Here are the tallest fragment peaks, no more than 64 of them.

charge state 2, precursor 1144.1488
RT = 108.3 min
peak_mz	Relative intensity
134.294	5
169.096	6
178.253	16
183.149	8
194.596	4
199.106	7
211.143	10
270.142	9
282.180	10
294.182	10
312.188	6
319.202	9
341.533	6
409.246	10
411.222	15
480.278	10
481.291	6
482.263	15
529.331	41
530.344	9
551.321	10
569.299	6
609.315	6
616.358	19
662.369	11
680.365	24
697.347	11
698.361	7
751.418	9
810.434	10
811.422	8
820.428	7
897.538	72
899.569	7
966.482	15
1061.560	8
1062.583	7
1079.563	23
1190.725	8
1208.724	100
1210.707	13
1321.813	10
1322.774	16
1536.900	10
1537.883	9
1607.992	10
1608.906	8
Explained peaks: y3 at 319.202, y5 at 529.331, y6 at 616.358, y9 at 897.538, y12 at 1208.724, y13 at 1321.813, y15 at 1536.900, b2 at 169.096, b3 at 270.142, b5 at 480.278, b6 at 551.321, b7 at 680.365, b10 at 966.482, b11 at 1079.563, y12-H2O at 1190.725, b9-H2O at 820.428, b11-H2O at 1061.560, int. PL-CO at 183.149, int. PT at 199.106, int. PL at 211.143, int. PLA at 282.180, int. TPL-H2O at 294.182, int. TPL at 312.188, int. PTPL at 409.246, int. PLAE at 411.222
First choice: APTPLAEASQIPTIPALSPLTAK
Estimated confidence: high, 99%
PTMs: none
Molecular formula: C104H175N25O32
Calculated monoisotopic mass: 2286.2835 Da
Mass error: -0.2 ppm
Precursor neutral mass: 2286.283 Da
Peptide ends: one end was not made by the enzyme
Residues whose order the peaks leave open: A1-P2, P4-L5, S9-Q10, P12-I14, P15-L17, P19-L20, T21-K23

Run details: Yeast (Saccharomyces cerevisiae) strains expressing HA-tagged Tom40 or a Tom40-18 variant were compared with a pdr5-deletion strain carrying the empty p426-ADH vector, four replicates each. The design likely probes proteins associated with the mitochondrial outer membrane translocase Tom40. Sample conditions: organism: Saccharomyces cerevisiae. Protease for the digest: trypsin. Note that fragmentation was by HCD.